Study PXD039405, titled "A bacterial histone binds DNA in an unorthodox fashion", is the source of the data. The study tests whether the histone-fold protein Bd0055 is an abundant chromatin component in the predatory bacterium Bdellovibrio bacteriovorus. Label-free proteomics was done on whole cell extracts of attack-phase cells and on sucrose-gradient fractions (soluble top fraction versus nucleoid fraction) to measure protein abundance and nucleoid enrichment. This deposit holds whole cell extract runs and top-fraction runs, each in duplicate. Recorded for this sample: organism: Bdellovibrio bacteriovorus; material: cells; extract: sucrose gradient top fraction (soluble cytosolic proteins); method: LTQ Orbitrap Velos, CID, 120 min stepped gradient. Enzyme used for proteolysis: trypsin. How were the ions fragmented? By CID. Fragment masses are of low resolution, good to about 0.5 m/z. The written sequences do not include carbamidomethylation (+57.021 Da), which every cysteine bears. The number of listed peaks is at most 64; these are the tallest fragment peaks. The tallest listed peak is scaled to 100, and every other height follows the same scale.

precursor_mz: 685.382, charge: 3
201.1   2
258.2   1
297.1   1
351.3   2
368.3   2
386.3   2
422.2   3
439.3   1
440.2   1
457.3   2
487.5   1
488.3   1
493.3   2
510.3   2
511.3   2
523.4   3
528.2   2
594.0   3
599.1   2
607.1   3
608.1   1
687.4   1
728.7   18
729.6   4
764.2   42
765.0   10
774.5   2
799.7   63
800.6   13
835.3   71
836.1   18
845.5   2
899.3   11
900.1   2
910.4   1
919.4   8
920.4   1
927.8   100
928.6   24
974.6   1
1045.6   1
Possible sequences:
#1 AEGQAAAILAIAEASAEALRK (confidence 99%)
Modified residues: none | Formula: C88H152N26O30 | Matched intensity: 73% | Backbone bonds with an ion: 8 of 20 | From protein: Putative membrane protein with protease subunit (Bd2675, Q6MJU3) | Protein's organism: Bdellovibrio bacteriovorus | Measured neutral mass: 2053.124 Da | Stretches of unproven order: A1-E2, I8-I11, A12-E13, A14-K21
Peak annotations: 386.3 -> b4+, 457.3 -> b5+, 523.4 -> y10++, 728.7 -> y14++, 764.2 -> y15++, 799.7 -> y16++, 835.3 -> y17++, 845.5 -> y8+, 899.3 -> y18++, 927.8 -> y19++